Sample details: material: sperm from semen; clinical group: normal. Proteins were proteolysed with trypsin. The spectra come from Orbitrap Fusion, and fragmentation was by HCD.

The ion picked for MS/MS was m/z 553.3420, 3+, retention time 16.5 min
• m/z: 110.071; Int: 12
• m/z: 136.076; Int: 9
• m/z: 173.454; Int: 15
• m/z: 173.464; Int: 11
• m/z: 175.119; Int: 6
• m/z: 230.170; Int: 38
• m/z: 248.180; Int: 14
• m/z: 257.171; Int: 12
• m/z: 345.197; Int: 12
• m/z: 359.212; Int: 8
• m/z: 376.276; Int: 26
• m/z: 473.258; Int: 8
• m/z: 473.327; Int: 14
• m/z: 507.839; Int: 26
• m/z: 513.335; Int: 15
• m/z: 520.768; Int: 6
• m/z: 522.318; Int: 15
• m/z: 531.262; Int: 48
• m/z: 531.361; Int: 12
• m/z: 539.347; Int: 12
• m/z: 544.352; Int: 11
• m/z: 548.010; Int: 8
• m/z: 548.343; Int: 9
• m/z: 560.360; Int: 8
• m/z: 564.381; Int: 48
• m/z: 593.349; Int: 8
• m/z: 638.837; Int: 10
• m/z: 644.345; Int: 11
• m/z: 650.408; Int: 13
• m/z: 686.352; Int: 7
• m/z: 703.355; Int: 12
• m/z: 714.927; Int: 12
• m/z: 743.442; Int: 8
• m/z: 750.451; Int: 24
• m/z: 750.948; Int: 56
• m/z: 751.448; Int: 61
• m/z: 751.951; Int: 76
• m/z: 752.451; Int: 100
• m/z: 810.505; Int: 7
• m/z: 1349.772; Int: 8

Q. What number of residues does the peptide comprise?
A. 9 residues long.

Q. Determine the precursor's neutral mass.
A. By the relation M = (m/z − 1.00728) × 3, M is 1657.004 Da.

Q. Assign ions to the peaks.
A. 376.28 [y1], 473.33 [y2], 560.36 [y3], 507.84 [y5++], 564.38 [y6++], 650.41 [y8++], 359.21 [b1], 531.26 [b3], 644.35 [b4], 593.35 [b7++], 230.17 [whole tag]

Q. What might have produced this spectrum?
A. [TMT6plex]-EGDIPK[TMT6plex]SPK[TMT6plex], probability 99%